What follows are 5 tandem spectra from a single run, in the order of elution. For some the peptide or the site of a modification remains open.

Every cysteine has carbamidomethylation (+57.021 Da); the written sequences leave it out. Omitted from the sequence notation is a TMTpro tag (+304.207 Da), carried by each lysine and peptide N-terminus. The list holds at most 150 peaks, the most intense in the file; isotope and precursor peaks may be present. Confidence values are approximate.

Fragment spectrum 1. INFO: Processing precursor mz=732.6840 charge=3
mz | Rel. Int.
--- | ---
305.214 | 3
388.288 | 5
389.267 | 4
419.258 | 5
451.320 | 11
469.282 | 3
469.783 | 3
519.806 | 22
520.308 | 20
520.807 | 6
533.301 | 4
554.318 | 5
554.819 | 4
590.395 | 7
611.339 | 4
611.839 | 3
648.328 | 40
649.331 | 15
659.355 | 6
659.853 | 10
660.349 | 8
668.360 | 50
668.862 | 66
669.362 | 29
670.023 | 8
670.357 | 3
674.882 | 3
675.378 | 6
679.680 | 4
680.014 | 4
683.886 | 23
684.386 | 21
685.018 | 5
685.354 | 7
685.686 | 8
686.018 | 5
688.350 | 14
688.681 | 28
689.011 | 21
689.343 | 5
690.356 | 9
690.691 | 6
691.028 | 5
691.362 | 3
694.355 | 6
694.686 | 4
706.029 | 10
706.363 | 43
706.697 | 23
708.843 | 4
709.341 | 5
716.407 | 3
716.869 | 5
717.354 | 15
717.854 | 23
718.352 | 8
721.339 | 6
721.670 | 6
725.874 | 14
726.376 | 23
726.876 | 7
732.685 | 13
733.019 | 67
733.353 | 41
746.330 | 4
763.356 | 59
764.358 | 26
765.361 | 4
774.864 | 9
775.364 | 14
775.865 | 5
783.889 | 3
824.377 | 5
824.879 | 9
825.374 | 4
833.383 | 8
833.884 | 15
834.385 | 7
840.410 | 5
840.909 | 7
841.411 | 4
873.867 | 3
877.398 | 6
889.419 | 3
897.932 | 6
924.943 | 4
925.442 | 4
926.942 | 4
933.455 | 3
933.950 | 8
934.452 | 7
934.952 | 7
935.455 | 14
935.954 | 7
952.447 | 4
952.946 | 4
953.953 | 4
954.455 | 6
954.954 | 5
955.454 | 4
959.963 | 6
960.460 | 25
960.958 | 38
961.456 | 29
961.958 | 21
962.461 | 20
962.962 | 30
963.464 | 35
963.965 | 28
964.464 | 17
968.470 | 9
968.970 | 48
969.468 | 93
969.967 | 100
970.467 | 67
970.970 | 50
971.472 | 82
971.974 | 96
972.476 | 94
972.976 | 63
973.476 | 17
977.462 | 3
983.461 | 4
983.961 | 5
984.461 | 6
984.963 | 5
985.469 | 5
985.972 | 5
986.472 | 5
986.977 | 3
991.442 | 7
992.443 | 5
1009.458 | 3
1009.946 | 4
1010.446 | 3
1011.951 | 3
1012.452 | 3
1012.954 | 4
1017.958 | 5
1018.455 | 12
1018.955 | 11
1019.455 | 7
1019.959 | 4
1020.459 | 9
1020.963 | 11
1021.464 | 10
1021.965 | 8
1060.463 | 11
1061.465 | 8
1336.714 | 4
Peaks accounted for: y1 +K at 451.32 | y4^2 +AVR at 389.27 | y5^2 +C at 469.28 | y6^2 +T at 519.81 | y9^2 +NNS[Phospho] at 717.35 | y10^2 +D at 774.86 | b1 +N at 419.26 | b2 +N at 533.30 | b3 +D at 648.33 | b4 +D at 763.36 | b5 +N at 877.40 | b6 +N at 991.44 | y2-NH3 at 590.40 | y7-H3PO4^2 at 554.32 | y8-H3PO4^2 at 611.34 | y9-H3PO4^2 at 668.36 | y10-H3PO4^2 at 725.87 | y12-H3PO4^2 at 840.41 | b4-NH3 at 746.33 | b7-H3PO4 at 1060.46 | b12-H3PO4^2 at 824.38 | precursor^3 at 732.69 | tag ion at 305.21 | y5^2+i at 469.78 | y6^2+i at 520.31 | y6^2+2i at 520.81 | y7-H3PO4^2+i at 554.82 | y8-H3PO4^2+i at 611.84 | b3+i at 649.33 | y9-H3PO4^2+i at 668.86 | y9-H3PO4^2+2i at 669.36 | y9^2+i at 717.85 | y9^2+2i at 718.35 | y10-H3PO4^2+i at 726.38 | y10-H3PO4^2+2i at 726.88 | b4+i at 764.36 | b4+2i at 765.36 | y10^2+i at 775.36 | y10^2+2i at 775.87 | b12-H3PO4^2+i at 824.88 | b12-H3PO4^2+2i at 825.37 | y12-H3PO4^2+i at 840.91 | y12-H3PO4^2+2i at 841.41 | b6+i at 992.44 | b7-H3PO4+i at 1061.47
Peptide: NNDDNNS[Phospho]TCAVRK - 98%

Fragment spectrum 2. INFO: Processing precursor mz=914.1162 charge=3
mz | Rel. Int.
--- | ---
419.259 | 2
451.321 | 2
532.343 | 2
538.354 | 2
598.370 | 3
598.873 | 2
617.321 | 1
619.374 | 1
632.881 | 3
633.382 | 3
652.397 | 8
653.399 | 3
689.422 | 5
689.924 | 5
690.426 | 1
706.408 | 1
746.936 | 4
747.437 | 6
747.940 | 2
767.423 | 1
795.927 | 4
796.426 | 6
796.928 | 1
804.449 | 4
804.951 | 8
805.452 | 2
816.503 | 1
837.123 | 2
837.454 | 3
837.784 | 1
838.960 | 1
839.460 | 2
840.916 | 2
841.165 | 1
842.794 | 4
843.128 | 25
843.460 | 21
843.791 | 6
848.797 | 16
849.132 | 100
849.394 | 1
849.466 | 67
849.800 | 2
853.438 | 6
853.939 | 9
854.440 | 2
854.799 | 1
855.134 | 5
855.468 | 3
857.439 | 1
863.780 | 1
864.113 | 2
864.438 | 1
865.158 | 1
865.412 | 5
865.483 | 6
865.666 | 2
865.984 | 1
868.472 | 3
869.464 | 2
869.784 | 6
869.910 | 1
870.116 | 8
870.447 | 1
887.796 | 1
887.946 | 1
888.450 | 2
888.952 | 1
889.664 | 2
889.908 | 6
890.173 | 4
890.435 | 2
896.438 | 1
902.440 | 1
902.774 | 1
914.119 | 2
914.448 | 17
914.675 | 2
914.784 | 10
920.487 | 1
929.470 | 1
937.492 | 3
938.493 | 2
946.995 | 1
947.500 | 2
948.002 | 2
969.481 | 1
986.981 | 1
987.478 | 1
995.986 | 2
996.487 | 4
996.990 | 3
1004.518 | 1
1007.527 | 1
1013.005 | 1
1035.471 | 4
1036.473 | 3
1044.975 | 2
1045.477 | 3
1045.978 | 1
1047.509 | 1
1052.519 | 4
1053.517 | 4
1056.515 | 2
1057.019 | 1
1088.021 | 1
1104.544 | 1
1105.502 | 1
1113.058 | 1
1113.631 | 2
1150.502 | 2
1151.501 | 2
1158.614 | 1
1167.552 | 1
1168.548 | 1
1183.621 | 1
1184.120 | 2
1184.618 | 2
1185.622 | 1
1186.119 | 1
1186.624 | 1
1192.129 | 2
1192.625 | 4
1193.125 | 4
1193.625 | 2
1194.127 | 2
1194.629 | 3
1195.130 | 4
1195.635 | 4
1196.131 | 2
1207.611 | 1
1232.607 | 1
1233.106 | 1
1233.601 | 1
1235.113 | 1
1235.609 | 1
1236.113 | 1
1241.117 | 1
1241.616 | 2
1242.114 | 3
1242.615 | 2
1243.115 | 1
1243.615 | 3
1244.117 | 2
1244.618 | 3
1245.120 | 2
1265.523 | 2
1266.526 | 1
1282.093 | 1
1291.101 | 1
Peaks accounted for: y1 +K at 451.32 | y2 +S at 538.35 | y3 +N at 652.40 | y4 +D at 767.42 | y5 +T at 868.47 | y6 +S[Phospho] at 1035.47 | y7 +D at 1150.50 | y8 +D at 1265.52 | b1 +N at 419.26 | b2 +I at 532.34 | b3 +S at 619.37 | b4 +S at 706.41 | b6^2 +GK at 598.37 | b9^2 +S[Phospho]ID at 795.93 | b10^2 +D at 853.44 | b13^2 +S[Phospho]TD at 1044.98 | y6-H3PO4 at 937.49 | y7-H3PO4 at 1052.52 | y8-H3PO4 at 1167.55 | b7-H3PO4^2 at 632.88 | b8-H3PO4^2 at 689.42 | b9-H3PO4^2 at 746.94 | b10-H3PO4^2 at 804.45 | b11-H3PO4^2 at 887.95 | b13-H3PO4^2 at 995.99 | precursor^3 at 914.12 | b6^2+i at 598.87 | b7-H3PO4^2+i at 633.38 | y3+i at 653.40 | b8-H3PO4^2+i at 689.92 | b8-H3PO4^2+2i at 690.43 | b9-H3PO4^2+i at 747.44 | b9-H3PO4^2+2i at 747.94 | b9^2+i at 796.43 | b9^2+2i at 796.93 | b10-H3PO4^2+i at 804.95 | b10-H3PO4^2+2i at 805.45 | b10^2+i at 853.94 | b10^2+2i at 854.44 | b11-H3PO4^2+i at 888.45 | b11-H3PO4^2+2i at 888.95 | y6-H3PO4+i at 938.49 | b13-H3PO4^2+i at 996.49 | b13-H3PO4^2+2i at 996.99 | y6+i at 1036.47 | b13^2+i at 1045.48 | b13^2+2i at 1045.98 | y7-H3PO4+i at 1053.52 | y7+i at 1151.50 | y8-H3PO4+i at 1168.55 | y8+i at 1266.53
Peptide: NISSGKS[Phospho]IDDS[Phospho]TDNSK - 80%; NISS[Phospho]GKSIDDS[Phospho]TDNSK - 15%
Same sequence; the site is what is uncertain.

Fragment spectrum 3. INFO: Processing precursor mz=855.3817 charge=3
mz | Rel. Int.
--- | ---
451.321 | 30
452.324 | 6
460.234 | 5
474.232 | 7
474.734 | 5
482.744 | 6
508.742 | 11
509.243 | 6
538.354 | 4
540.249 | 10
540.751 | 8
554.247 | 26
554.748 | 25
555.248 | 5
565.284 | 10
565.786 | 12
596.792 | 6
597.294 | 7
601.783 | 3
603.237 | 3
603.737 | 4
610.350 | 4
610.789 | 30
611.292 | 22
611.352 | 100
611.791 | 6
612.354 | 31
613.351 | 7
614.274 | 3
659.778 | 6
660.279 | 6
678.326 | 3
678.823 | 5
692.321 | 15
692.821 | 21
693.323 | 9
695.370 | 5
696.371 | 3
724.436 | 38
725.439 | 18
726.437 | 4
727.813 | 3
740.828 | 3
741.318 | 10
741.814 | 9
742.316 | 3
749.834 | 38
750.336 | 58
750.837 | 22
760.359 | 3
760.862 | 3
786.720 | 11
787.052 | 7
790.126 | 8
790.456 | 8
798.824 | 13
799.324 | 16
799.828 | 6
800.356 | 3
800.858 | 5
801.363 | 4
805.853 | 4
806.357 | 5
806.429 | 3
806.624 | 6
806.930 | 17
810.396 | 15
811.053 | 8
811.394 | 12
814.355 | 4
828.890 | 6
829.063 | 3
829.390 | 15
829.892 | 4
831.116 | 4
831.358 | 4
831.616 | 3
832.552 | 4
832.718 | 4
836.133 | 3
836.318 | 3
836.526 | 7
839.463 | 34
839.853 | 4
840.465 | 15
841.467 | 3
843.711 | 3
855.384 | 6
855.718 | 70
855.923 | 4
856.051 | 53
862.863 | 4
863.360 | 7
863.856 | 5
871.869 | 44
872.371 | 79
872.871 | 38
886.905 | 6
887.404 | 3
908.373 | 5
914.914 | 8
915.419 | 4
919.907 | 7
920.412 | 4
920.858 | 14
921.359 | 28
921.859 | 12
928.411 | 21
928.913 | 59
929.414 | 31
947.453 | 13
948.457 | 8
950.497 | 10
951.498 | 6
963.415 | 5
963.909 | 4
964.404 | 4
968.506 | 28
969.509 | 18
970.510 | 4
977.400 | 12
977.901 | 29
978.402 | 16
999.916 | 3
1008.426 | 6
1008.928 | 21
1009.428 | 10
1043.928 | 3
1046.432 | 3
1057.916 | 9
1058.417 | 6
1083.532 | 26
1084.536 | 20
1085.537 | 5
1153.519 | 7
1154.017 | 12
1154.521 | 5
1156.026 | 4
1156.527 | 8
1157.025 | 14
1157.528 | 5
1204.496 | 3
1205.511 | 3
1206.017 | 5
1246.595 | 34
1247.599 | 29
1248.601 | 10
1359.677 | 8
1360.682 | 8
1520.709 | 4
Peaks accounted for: y1 +K at 451.32 | y2 +C at 611.35 | y3 +I at 724.44 | y4 +D at 839.46 | y5 +E at 968.51 | y6 +D at 1083.53 | y7 +Y at 1246.60 | y8 +I at 1359.68 | y9^2 +C at 760.36 | y10^2 +H at 828.89 | b5 at 908.37 | b7^2 +HC at 603.24 | b8^2 +I at 659.78 | b10^2 +YD at 798.82 | b12^2 +ED at 920.86 | b13^2 +I at 977.40 | y5-H2O at 950.50 | b4-H3PO4 at 695.37 | b5-H3PO4 at 810.40 | b6-H3PO4 at 947.45 | b6-H3PO4^2 at 474.23 | b7-H3PO4^2 at 554.25 | b8-H3PO4^2 at 610.79 | b9-H3PO4^2 at 692.32 | b10-H3PO4^2 at 749.83 | b11-H3PO4^2 at 814.36 | b12-H3PO4^2 at 871.87 | b13-H3PO4^2 at 928.41 | b14-H3PO4^2 at 1008.43 | a3 at 678.33 | precursor^3 at 855.38 | y1+i at 452.32 | b6-H3PO4^2+i at 474.73 | b7-H3PO4^2+i at 554.75 | b7-H3PO4^2+2i at 555.25 | b7^2+i at 603.74 | b8-H3PO4^2+i at 611.29 | b8-H3PO4^2+2i at 611.79 | y2+i at 612.35 | b8^2+i at 660.28 | b9-H3PO4^2+i at 692.82 | b9-H3PO4^2+2i at 693.32 | b4-H3PO4+i at 696.37 | y3+i at 725.44 | y3+2i at 726.44 | b10-H3PO4^2+i at 750.34 | b10-H3PO4^2+2i at 750.84 | y9^2+i at 760.86 | b10^2+i at 799.32 | b10^2+2i at 799.83 | b5-H3PO4+i at 811.39 | y4+i at 840.47 | y4+2i at 841.47 | b12-H3PO4^2+i at 872.37 | b12-H3PO4^2+2i at 872.87 | b12^2+i at 921.36 | b12^2+2i at 921.86 | b6-H3PO4+i at 948.46 | y5-H2O+i at 951.50 | y5+i at 969.51 | y5+2i at 970.51 | y6+i at 1084.54 | y6+2i at 1085.54 | y7+i at 1247.60 | y7+2i at 1248.60 | y8+i at 1360.68
Peptide: S[Phospho]SFSDHCIYDEDICK - 60%; SSFS[Phospho]DHCIYDEDICK - 20%; SS[Phospho]FSDHCIYDEDICK - 15%
Same sequence; the site is what is uncertain.

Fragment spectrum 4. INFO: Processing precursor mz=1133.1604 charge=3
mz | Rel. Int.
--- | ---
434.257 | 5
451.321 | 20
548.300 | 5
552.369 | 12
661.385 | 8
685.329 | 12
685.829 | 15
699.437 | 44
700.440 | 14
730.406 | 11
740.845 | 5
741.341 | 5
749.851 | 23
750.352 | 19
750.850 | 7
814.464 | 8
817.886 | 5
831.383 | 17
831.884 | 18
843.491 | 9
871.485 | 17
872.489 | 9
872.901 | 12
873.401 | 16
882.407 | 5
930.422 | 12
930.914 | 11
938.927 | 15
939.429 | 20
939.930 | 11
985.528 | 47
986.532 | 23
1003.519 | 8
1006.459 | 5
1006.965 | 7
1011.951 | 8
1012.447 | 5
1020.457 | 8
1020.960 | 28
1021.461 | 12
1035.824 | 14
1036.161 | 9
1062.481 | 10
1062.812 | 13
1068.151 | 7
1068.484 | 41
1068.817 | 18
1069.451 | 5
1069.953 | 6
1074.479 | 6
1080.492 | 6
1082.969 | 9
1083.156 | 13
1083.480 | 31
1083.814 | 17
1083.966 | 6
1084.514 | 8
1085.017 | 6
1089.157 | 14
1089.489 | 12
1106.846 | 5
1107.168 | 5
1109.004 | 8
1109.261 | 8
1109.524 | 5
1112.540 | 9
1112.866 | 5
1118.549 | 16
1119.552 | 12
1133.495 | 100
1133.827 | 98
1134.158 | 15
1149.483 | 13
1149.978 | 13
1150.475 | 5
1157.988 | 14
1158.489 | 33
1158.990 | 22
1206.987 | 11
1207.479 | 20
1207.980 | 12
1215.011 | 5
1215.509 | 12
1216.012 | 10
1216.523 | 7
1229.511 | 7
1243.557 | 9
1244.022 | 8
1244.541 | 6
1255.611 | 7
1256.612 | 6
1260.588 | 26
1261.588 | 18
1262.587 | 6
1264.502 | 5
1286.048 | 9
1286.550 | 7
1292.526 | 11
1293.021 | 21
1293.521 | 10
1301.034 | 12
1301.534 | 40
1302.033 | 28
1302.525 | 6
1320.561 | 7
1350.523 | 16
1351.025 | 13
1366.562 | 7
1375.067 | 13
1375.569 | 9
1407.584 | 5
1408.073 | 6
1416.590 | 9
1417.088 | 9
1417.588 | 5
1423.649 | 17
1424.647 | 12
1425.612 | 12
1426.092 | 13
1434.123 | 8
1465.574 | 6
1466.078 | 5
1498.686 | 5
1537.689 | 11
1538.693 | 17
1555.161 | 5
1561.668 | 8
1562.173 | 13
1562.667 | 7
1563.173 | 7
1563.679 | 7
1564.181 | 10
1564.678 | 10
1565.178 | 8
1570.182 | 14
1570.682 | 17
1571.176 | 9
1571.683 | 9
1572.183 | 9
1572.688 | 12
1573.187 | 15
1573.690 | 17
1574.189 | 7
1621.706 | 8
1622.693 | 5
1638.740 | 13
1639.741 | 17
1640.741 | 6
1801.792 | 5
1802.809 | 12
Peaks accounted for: y1 +K at 451.32 | y2 +T at 552.37 | y3 +F at 699.44 | y4 +D at 814.46 | y5 +G at 871.49 | y6 +N at 985.53 | y8 +CD at 1260.59 | y9 +Y at 1423.65 | y10 +N at 1537.69 | y11 +T at 1638.74 | y12 +Y at 1801.79 | b1 +E at 434.26 | b2 +N at 548.30 | b3 +L at 661.39 | b14^2 at 1069.45 | b16^2 +CD at 1206.99 | y8-NH3 at 1243.56 | y11-NH3 at 1621.71 | y15-NH3^2 at 1082.97 | y20-H2O^2 at 1416.59 | b4-H3PO4 at 730.41 | b5-H3PO4 at 843.49 | b6-H3PO4 at 1003.52 | b6-H2O at 1083.48 | b7-H3PO4 at 1118.55 | b8-H3PO4 at 1255.61 | b9-H3PO4^2 at 685.33 | b10-H3PO4 at 1498.69 | b10-H3PO4^2 at 749.85 | b11-H3PO4^2 at 831.38 | b13-H3PO4^2 at 938.93 | b14-H3PO4^2 at 1020.46 | b16-H3PO4^2 at 1157.99 | b17-H3PO4^2 at 1215.01 | b19-H3PO4^2 at 1301.03 | b21-NH3^2 at 1465.57 | b9-H3PO4^2+i at 685.83 | y3+i at 700.44 | b10-H3PO4^2+i at 750.35 | b10-H3PO4^2+2i at 750.85 | b11-H3PO4^2+i at 831.88 | y5+i at 872.49 | b13-H3PO4^2+i at 939.43 | b13-H3PO4^2+2i at 939.93 | y6+i at 986.53 | b14^2+i at 1069.95 | b7-H3PO4+i at 1119.55 | b16-H3PO4^2+i at 1158.49 | b16-H3PO4^2+2i at 1158.99 | b16^2+i at 1207.48 | b16^2+2i at 1207.98 | b17-H3PO4^2+i at 1215.51 | b17-H3PO4^2+2i at 1216.01 | b17-H3PO4^2+3i at 1216.52 | b8-H3PO4+i at 1256.61 | y8+i at 1261.59 | y8+2i at 1262.59 | y20-H2O^2+i at 1417.09 | y20-H2O^2+2i at 1417.59 | y9+i at 1424.65 | b21-NH3^2+i at 1466.08 | y10+i at 1538.69 | y11+i at 1639.74 | y11+2i at 1640.74
Peptide: ENLS[Phospho]LCDHNEYTNYCDNGDFTK - 99%

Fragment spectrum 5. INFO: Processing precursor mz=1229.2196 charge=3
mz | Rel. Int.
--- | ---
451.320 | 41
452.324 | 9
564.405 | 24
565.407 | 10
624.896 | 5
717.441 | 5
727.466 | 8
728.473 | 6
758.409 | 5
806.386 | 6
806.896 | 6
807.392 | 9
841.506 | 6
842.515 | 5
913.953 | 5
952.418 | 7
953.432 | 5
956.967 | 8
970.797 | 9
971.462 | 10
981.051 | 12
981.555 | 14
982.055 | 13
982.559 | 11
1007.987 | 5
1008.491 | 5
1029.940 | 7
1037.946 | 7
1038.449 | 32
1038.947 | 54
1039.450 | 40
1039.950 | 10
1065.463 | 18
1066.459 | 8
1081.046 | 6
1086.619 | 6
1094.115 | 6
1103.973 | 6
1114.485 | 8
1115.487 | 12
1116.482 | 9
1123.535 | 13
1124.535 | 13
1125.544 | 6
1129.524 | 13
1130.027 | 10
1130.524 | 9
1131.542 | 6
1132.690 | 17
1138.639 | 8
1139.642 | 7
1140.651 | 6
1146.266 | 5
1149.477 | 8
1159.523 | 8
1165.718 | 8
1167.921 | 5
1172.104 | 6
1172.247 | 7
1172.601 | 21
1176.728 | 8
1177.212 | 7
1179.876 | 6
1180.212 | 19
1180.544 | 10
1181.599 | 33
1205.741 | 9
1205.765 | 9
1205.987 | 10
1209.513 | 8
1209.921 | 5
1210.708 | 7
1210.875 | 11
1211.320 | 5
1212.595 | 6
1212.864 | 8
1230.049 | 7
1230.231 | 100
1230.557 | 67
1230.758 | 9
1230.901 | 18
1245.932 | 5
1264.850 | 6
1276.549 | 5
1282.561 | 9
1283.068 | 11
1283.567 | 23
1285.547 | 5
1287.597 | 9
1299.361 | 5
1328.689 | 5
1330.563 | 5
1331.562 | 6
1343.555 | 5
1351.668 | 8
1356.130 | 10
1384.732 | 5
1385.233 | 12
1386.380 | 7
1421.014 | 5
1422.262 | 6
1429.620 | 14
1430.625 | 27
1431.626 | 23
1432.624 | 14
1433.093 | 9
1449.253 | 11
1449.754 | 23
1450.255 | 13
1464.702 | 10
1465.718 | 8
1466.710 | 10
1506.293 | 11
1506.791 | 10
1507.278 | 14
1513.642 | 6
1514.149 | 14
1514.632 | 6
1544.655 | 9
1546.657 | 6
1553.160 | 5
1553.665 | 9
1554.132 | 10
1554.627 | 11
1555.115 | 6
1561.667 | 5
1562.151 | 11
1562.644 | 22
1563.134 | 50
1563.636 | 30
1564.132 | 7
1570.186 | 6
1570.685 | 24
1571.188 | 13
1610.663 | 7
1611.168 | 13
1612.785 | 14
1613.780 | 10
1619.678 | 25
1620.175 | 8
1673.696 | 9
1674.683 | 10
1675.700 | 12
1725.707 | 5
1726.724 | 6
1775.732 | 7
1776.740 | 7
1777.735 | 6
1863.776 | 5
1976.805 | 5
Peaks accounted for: y1 +K at 451.32 | y2 +I at 564.41 | y3 +Y at 727.47 | y4 +N at 841.51 | y6 +S[Phospho]D at 1123.54 | y9 +NNL at 1464.70 | y10^2 +F at 806.39 | b6 at 1114.49 | b8 +TD at 1330.56 | b9 +V at 1429.62 | b10 +D at 1544.66 | b11 +E at 1673.70 | y7-H3PO4 at 1138.64 | y1+i at 452.32 | y2+i at 565.41 | y3+i at 728.47 | y4+i at 842.52 | y6+i at 1124.54 | y6+2i at 1125.54 | y7-H3PO4+i at 1139.64 | y7-H3PO4+2i at 1140.65 | b8+i at 1331.56
Peptide: ENNCEYTDVDETSNVFNNLS[Phospho]DNYIK - 90%

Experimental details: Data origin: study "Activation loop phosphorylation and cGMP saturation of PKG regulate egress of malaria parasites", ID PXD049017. The sample was sourced from Plasmodium falciparum 3D7. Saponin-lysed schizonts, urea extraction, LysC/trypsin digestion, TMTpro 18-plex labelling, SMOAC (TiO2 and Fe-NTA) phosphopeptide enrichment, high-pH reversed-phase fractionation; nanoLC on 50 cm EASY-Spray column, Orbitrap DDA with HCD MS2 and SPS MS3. Recorded for this sample: strain: 3D7; material: schizonts; treatment: compound 2 for 2 h then washout for 15 min; extract: phosphopeptides (SMOAC TiO2 and Fe-NTA), high pH reversed-phase fraction; tmt mix: PKG-GFP control, pkg T695A and pkg T695E lines (rapamycin treated), 3 biological x 2 technical replicates; fraction: 4. The enzyme used for digestion was trypsin. These are CID spectra acquired on Orbitrap Eclipse.